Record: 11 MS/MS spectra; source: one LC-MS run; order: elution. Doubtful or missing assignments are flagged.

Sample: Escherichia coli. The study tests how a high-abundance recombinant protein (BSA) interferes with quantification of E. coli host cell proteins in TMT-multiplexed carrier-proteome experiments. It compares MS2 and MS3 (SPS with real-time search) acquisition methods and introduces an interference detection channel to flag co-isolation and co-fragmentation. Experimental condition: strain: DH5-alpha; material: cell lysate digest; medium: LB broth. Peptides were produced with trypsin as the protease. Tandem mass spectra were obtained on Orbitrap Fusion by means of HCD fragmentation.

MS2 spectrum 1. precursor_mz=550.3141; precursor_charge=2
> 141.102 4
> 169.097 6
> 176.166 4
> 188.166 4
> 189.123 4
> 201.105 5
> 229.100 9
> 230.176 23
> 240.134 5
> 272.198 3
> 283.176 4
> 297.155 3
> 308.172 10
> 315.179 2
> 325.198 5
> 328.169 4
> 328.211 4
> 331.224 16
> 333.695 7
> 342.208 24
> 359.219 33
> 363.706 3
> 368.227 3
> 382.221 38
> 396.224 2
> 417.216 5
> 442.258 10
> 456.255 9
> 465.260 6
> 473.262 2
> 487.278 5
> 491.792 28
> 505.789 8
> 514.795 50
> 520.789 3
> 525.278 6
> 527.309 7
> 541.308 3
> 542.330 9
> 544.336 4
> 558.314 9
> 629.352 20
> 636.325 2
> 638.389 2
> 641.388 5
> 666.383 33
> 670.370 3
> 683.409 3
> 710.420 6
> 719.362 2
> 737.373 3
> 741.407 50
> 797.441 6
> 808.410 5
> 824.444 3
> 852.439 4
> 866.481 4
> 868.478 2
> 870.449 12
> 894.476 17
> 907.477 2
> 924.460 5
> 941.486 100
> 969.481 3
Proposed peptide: [+229.1629]-EPARPMVA
How sure: 90%
Chemical formula: C45[13C]4H83N12[15N]O13S
Calculated mass: 1098.6059 Da
Precursor error: +7.1 ppm
Bond coverage: 5 of 7
Annotation: y2 (189.123); int. PAR (325.198); int. PMV (328.169); a1 (331.224); b4-NH3^2+ (333.695); b4^2+ (342.208); b1 (359.219); b5-NH3^2+ (382.221); y4 (417.216); b6^2+ (456.255); b7^2+ (505.789); b3 (527.309); precursor-H2O^2+ (541.308); b4-NH3 (666.383); b4 (683.409); y7 (741.407); b6-NH3 (894.476)

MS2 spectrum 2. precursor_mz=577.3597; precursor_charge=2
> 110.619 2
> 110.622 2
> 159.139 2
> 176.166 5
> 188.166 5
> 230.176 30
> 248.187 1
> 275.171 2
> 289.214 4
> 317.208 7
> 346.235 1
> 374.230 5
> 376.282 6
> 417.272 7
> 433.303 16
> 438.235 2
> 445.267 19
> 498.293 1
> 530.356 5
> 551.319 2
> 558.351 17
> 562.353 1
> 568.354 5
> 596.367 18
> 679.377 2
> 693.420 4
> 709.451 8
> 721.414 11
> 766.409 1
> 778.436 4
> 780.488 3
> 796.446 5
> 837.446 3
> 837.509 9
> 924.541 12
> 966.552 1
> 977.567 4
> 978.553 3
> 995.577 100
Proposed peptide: [+229.1629]-SGALYGK[+229.1629]
How sure: 99%
Chemical formula: C47[13C]8H90N10[15N]2O14
Calculated mass: 1152.6909 Da
Precursor error: +12.1 ppm
Bond coverage: 6 of 6
Annotation: a1 (289.214); b1 (317.208); a2 (346.235); b2 (374.230); y1 (376.282); a3 (417.272); y2 (433.303); b3 (445.267); a4 (530.356); b4 (558.351); precursor-H2O^2+ (568.354); y3 (596.367); a5 (693.420); y4 (709.451); b5 (721.414); b6 (778.436); y5 (780.488); y6 (837.509)

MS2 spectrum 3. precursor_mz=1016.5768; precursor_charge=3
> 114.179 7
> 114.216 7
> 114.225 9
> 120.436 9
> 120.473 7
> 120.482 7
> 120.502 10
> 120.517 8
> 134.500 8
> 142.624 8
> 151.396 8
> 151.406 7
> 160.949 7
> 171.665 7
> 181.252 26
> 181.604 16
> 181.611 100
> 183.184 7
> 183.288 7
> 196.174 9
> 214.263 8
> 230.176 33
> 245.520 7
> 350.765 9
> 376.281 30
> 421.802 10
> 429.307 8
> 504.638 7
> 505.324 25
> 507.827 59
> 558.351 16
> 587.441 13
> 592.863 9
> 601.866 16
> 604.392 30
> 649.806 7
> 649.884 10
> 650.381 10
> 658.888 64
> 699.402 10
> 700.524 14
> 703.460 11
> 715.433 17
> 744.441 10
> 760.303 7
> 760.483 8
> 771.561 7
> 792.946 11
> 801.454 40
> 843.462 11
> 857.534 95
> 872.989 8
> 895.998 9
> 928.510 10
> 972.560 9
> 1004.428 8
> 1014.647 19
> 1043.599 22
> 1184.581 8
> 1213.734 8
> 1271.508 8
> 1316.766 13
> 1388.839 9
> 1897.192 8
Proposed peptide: [+229.1629]-K[+229.1629]IAAGDTSNLGDTSTLADPGVVEK[+229.1629] via the M+1 peak
How sure: 99%
Chemical formula: C123[13C]12H227N30[15N]3O45
Calculated mass: 3045.6802 Da
Bond coverage: 18 of 23
Annotation: b2^2+ (350.765); y1 (376.281); b4^2+ (421.802); y2 (505.324); b6^2+ (507.827); b7^2+ (558.351); b1 (587.441); b8-H2O^2+ (592.863); b8^2+ (601.866); y3 (604.392); b9-H2O^2+ (649.884); b9-NH3^2+ (650.381); b9^2+ (658.888); b2 (700.524); y4 (703.460); b10^2+ (715.433); y5 (760.483); b3 (771.561); b12-NH3^2+ (792.946); b12^2+ (801.454); b13-NH3^2+ (843.462); y6 (857.534); y7 (972.560); b6 (1014.647); y8 (1043.599); b9 (1316.766)

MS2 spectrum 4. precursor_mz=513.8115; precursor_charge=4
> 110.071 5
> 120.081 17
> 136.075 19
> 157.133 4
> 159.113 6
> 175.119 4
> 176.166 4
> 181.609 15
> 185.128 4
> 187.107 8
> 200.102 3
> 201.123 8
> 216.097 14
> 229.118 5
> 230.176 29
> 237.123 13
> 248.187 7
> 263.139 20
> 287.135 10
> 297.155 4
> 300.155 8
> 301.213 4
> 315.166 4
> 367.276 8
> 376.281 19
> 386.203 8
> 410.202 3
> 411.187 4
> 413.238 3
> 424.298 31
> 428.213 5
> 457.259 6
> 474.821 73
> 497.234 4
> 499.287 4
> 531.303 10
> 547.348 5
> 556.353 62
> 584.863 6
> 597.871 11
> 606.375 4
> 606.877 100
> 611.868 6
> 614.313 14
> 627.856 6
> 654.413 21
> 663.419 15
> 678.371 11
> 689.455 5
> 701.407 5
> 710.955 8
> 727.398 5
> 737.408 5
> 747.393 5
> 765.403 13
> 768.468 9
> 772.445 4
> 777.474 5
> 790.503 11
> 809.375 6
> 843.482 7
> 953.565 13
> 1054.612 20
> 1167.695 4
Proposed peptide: VSQALDILTYTNK[+229.1629]K[+229.1629]
How sure: 99%
Chemical formula: C87[13C]8H160N20[15N]2O27
Calculated mass: 2051.2032 Da
Precursor error: +6.6 ppm
Bond coverage: 12 of 13
Annotation: immonium Y (136.075); int. AL-CO (157.133); a2 (159.113); int. AL (185.128); b2 (187.107); int. QA (200.102); int. LD-CO (201.123); int. SQ (216.097); int. LD (229.118); int. SQA (287.135); b3-H2O (297.155); int. ALD (300.155); b3 (315.166); y2^2+ (367.276); y1 (376.281); b4 (386.203); y3^2+ (424.298); y4^2+ (474.821); b5 (499.287); y5-H2O^2+ (547.348); y5^2+ (556.353); y6-H2O^2+ (597.871); y6^2+ (606.877); b6 (614.313); y7-H2O^2+ (654.413); y7^2+ (663.419); y8-H2O^2+ (710.955); b7 (727.398); y9-H2O^2+ (768.468); y9^2+ (777.474)

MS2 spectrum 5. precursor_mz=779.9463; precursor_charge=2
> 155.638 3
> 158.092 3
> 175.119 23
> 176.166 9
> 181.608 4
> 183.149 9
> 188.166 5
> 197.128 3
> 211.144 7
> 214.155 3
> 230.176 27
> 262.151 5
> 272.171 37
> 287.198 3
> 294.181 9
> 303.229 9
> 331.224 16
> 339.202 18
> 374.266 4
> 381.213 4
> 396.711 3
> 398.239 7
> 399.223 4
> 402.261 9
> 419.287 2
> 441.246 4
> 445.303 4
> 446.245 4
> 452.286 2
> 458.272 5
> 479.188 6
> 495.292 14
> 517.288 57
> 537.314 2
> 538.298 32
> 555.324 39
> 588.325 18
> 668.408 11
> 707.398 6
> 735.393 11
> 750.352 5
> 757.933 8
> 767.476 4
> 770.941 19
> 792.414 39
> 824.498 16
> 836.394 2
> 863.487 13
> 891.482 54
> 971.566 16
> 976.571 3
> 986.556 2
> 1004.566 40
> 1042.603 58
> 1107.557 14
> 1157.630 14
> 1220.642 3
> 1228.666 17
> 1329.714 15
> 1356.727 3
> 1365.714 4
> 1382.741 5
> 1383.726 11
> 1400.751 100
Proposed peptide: [+229.1629]-TADAFGVLPPVSR
How sure: 99%
Chemical formula: C68[13C]4H116N17[15N]O20
Calculated mass: 1557.8718 Da
Precursor error: +4.0 ppm
Bond coverage: 11 of 12
Annotation: y1-NH3 (158.092); y1 (175.119); int. LP-CO (183.149); int. PV (197.128); int. LP (211.144); y2 (262.151); int. PPV (294.181); int. PPVS (381.213); y4-NH3 (441.246); y4 (458.272); y5-H2O (537.314); y5-NH3 (538.298); y5 (555.324); y6 (668.408); b5 (735.393); y7 (767.476); precursor-H2O^2+ (770.941); b6 (792.414); y8 (824.498); a7 (863.487); b7 (891.482); y9 (971.566); a8 (976.571); b8-H2O (986.556); b8 (1004.566); y10 (1042.603); y11 (1157.630); y12 (1228.666)

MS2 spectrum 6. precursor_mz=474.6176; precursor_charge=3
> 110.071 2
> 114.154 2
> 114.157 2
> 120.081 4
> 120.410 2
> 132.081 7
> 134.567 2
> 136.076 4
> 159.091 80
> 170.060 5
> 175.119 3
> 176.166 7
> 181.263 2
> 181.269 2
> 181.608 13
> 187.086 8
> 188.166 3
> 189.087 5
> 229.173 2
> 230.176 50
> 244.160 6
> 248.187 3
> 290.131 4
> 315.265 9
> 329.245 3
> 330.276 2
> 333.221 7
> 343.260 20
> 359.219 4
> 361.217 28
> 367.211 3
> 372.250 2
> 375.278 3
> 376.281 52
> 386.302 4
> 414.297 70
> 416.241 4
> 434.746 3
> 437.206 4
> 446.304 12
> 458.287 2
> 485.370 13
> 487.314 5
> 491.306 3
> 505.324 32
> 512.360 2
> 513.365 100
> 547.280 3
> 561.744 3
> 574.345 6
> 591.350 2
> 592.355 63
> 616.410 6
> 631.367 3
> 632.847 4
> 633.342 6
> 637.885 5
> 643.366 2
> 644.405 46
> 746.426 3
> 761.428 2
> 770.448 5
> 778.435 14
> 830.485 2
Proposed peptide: [+229.1629]-IAVMWSEK[+229.1629]
How sure: 99%
Chemical formula: C60[13C]8H110N12[15N]2O16S
Calculated mass: 1420.8154 Da
Precursor error: +10.9 ppm
Bond coverage: 7 of 7
Annotation: immonium W (159.091); y2-H2O^2+ (244.160); a1 (315.265); b1 (343.260); y1 (376.281); a2 (386.302); b2 (414.297); a3 (485.370); y2-H2O (487.314); y2 (505.324); b3 (513.365); y3-H2O (574.345); y3 (592.355); a4 (616.410); b4 (644.405); y4 (778.435); b5 (830.485)

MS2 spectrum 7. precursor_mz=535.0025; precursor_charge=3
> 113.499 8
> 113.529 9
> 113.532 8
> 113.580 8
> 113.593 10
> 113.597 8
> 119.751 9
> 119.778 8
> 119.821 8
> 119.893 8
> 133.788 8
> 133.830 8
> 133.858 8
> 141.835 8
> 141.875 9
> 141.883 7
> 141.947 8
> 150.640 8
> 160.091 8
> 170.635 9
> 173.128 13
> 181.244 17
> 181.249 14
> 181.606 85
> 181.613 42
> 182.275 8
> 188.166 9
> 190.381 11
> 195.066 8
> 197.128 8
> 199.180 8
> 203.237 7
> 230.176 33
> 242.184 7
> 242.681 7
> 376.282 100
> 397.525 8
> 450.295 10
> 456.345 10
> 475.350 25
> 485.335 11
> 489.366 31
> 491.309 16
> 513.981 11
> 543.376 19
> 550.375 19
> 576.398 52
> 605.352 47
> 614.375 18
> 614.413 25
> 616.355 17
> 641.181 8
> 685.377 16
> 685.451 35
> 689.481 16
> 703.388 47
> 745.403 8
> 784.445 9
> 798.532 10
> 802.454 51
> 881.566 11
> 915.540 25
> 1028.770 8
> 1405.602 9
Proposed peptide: [+229.1629]-LLSAAITVNDK[+229.1629]
How sure: 99%
Chemical formula: C66[13C]8H129N15[15N]2O21
Calculated mass: 1601.9758 Da
Precursor error: +6.1 ppm
Bond coverage: 8 of 10
Annotation: y1 (376.282); b2 (456.345); y2 (491.309); b3 (543.376); y3 (605.352); b4 (614.413); b5 (685.451); b6 (798.532); b7-H2O (881.566)

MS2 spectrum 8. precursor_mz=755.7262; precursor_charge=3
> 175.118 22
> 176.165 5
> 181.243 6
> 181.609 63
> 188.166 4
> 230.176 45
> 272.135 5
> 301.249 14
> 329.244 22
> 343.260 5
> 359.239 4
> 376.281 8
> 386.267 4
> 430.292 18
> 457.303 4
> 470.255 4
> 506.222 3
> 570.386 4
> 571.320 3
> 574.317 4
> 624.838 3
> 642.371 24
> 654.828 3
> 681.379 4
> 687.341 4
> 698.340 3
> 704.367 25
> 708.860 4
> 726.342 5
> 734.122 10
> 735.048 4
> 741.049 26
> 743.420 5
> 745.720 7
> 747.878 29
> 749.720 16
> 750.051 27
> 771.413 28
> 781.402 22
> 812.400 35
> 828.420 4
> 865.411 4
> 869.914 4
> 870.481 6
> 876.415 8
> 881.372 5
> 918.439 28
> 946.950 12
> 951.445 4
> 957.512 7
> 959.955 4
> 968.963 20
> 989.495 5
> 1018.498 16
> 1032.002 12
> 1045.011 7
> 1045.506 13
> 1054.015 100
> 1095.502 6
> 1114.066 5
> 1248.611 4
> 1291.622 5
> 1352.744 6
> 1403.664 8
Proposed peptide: not identified

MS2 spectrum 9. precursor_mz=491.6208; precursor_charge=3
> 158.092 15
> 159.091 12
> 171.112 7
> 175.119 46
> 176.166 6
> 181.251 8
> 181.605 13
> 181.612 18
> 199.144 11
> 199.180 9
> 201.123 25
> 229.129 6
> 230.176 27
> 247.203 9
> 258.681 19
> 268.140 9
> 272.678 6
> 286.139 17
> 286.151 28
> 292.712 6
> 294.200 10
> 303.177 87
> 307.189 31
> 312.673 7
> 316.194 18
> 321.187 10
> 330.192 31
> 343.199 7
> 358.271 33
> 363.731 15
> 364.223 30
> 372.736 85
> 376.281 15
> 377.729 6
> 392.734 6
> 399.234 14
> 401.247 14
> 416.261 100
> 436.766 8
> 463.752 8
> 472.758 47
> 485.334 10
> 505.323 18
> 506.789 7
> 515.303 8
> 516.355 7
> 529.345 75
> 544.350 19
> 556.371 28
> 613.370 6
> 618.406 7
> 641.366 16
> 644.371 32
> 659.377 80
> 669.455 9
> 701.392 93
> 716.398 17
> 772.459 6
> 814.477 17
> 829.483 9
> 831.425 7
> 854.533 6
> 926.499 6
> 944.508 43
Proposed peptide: [+229.1629]-KWDLGDIIGAR
How sure: 65%
Other contenders: K[+229.1629]WDLGDIIGAR (30%)
Same sequence; the site is what is uncertain.
Annotation, taking the likeliest candidate: y1-NH3 (158.092); immonium W (159.091); int. LG (171.112); y1 (175.119); y2-NH3 (229.129); b2^2+ (272.678); int. DLG (286.139); y3-NH3 (286.151); y3 (303.177); b3-H2O^2+ (321.187); b3^2+ (330.192); b1 (358.271); b4-H2O^2+ (377.729); y4-NH3 (399.234); y4 (416.261); b6-H2O^2+ (463.752); b6^2+ (472.758); a2 (516.355); y5 (529.345); b2 (544.350); b3-H2O (641.366); y6 (644.371); b3 (659.377); y7 (701.392); b4 (772.459); y8 (814.477); b5 (829.483); b6-H2O (926.499); b6 (944.508)

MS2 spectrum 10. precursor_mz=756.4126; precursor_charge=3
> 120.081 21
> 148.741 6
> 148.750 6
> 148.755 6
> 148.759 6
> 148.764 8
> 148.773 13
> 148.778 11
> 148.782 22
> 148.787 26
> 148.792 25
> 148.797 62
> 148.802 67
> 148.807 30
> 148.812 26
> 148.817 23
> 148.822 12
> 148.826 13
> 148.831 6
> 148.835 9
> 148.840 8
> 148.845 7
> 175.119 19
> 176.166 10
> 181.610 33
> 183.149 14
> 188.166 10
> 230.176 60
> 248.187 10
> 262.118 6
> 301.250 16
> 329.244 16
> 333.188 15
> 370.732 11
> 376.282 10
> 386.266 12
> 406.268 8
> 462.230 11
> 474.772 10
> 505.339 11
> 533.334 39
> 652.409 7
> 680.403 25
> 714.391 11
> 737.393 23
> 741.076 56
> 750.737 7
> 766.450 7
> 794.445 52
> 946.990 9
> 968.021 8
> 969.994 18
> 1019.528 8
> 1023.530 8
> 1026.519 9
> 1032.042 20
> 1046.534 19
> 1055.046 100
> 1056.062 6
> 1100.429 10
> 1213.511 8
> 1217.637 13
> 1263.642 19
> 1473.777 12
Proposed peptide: [+229.1629]-VGFFNPIAS[+27.9949]EK[+229.1629]EEGTR
How sure: 85%
Other contenders: something unlisted (15%)
Chemical formula: C96[13C]8H161N23[15N]2O31
Calculated mass: 2266.1999 Da
Precursor error: +7.1 ppm
Bond coverage: 10 of 15
Annotation: immonium F (120.081); y1 (175.119); a1 (301.250); b1 (329.244); y3 (333.188); b2 (386.266); y4 (462.230); y6^2+ (474.772); a3 (505.339); b3 (533.334); a4 (652.409); b4 (680.403); y11^2+ (737.393); precursor-NH3^3+ (750.737); a5 (766.450); b5 (794.445); b13^2+ (968.021); y15^2+ (969.994); y9 (1263.642); y11 (1473.777)

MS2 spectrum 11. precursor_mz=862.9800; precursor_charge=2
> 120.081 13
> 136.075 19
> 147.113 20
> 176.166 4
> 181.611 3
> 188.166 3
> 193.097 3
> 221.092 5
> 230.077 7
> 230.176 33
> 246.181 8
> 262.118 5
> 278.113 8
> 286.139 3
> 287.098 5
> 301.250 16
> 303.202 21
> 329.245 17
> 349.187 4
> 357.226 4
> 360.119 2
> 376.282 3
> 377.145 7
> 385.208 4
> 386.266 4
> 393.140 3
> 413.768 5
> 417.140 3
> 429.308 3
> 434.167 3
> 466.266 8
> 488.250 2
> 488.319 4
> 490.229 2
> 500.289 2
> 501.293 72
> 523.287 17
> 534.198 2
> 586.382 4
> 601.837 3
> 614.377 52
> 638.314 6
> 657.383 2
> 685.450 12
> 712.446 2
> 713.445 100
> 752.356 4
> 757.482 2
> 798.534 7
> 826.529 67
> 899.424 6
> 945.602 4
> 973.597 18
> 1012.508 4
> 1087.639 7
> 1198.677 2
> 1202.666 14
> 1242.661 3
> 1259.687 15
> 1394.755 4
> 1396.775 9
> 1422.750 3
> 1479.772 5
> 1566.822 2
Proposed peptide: none found